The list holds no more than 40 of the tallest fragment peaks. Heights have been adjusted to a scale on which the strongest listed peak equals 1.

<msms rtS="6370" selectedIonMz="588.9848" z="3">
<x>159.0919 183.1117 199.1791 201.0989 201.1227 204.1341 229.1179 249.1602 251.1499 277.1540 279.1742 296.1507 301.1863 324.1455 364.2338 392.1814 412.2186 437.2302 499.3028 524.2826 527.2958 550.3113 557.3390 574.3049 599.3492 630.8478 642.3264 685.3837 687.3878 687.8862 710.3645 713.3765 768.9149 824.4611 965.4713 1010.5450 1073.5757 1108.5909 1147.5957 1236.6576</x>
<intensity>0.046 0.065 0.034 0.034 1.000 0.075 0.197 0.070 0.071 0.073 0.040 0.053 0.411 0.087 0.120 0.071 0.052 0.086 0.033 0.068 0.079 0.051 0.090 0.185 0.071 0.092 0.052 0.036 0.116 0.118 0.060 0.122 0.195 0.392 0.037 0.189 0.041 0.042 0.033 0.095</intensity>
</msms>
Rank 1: DLYLIHWPQGLQPGK (0.99)
Modified residues: none
Theoretical neutral mass: 1763.9359 Da
Precursor mass error: -1.9 ppm
Share of listed intensity explained: 84%
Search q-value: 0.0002
Protein match: Aldose reductase-related protein 2 (AKR1B8, O08782)
Position in protein: 106-120
Neutral mass: 1763.933 Da
Order taken from the database: D1-L2, P8-Q9, G10-Q12, G14-K15
Fragment assignments: imm(W) = 159.0919; a2 = 201.1227; y2 = 204.1341; b2 = 229.1179; internal LY-28 = 249.1602; internal IH = 251.1499; internal LY = 277.1540; internal HW-28 = 296.1507; y3 = 301.1863; internal HW = 324.1455; internal LIH = 364.2338; b3 = 392.1814; y4-17 = 412.2186; internal IHW = 437.2302; internal PQGLQ = 524.2826; internal YLIH = 527.2958; internal LIHW = 550.3113; y10^2 = 574.3049; y6 = 599.3492; y11^2 = 630.8478; y12^2 = 687.3878; y12^2 13C = 687.8862; y13^2 = 768.9149; y8 = 824.4611; y9 = 1010.5450; y10 = 1147.5957

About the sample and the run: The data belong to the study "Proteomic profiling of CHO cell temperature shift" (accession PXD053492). Organism(s): Cricetulus griseus. Experimental condition: strain: CHO-K1 (monoclonal antibody producing); material: cells; medium: SFM-II; treatment: 37 °C (no shift). The proteins had been digested by trypsin. How were the spectra acquired? On Orbitrap Eclipse, using HCD.